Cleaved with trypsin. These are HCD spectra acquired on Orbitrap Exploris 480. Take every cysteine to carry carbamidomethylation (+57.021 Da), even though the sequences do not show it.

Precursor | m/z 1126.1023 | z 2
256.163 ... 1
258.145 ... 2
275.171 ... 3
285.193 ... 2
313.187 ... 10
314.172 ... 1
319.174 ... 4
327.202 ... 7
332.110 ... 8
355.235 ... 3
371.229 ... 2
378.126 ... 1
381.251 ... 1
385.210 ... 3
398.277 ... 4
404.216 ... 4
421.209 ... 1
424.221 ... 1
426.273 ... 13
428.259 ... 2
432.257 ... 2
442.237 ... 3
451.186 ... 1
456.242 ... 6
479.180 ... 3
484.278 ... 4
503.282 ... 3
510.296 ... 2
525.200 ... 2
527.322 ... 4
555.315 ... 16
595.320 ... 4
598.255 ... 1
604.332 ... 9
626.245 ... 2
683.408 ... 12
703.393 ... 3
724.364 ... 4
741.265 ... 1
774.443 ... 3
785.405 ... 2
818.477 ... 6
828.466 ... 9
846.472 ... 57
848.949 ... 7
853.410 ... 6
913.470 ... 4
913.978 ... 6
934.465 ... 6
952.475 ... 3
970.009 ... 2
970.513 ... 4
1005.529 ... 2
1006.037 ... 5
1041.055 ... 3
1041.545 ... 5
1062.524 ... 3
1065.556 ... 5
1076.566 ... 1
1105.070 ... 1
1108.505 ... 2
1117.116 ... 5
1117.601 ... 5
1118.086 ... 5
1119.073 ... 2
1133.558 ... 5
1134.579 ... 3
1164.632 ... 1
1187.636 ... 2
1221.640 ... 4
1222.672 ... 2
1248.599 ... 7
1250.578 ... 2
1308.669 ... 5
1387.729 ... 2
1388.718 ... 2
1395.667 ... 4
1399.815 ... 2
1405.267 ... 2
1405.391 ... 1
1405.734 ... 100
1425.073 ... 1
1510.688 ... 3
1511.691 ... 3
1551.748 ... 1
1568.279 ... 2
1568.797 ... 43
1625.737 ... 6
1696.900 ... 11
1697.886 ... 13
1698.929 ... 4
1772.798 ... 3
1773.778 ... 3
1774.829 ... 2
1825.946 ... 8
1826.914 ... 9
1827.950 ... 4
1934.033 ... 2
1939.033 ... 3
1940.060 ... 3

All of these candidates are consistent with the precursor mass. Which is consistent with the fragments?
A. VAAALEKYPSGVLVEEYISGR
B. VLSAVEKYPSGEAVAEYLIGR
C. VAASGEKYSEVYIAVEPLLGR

A: VAAALEKYPSGVLVEEYISGR.

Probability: 0.99
Fragment annotation: 256.163 [int(AAL)] | 258.145 [int(EK)] | 285.193 [a4] | 313.187 [b4] | 314.172 [int(ALE)] | 319.174 [y3] | 327.202 [int(AAAL)] | 371.229 [int(LEK)] | 385.210 [int(AALE)] | 398.277 [a5] | 421.209 [int(EKY)] | 426.273 [b5] | 432.257 [y4] | 527.322 [a6] | 555.315 [b6] | 595.320 [y5] | 683.408 [b7] | 724.364 [y6] | 818.477 [a8] | 828.466 [b8-H2O] | 846.472 [b8] | 848.949 [y15²⁺] | 853.410 [y7] | 913.470 [y16²⁺] | 913.978 [y16²⁺ 13C] | 934.465 [y8-H2O] | 952.475 [y8] | 970.009 [y17²⁺] | 970.513 [y17²⁺ 13C] | 1005.529 [y18²⁺] | 1006.037 [y18²⁺ 13C] | 1041.055 [y19²⁺] | 1065.556 [y9] | 1076.566 [y20²⁺] | 1117.601 [prec-NH3²⁺] | 1164.632 [y10] | 1221.640 [y11] | 1308.669 [y12] | 1387.729 [y13-H2O] | 1388.718 [y13-NH3] | 1405.734 [y13] | 1551.748 [y14-NH3] | 1568.797 [y14] | 1696.900 [y15] | 1825.946 [y16] | 1939.033 [y17]
Probable second peptide in the scan: SDEFFDDFDAQCAVTVEGAK/2 at m/z 1125.98, with 275.171 [y3] | 332.110 [b3] | 404.216 [y4] | 479.180 [b4] | 503.282 [y5] | 604.332 [y6] | 626.245 [b5] | 1062.524 [y10] | 1133.558 [y11] | 1395.667 [y13] | 1510.688 [y14]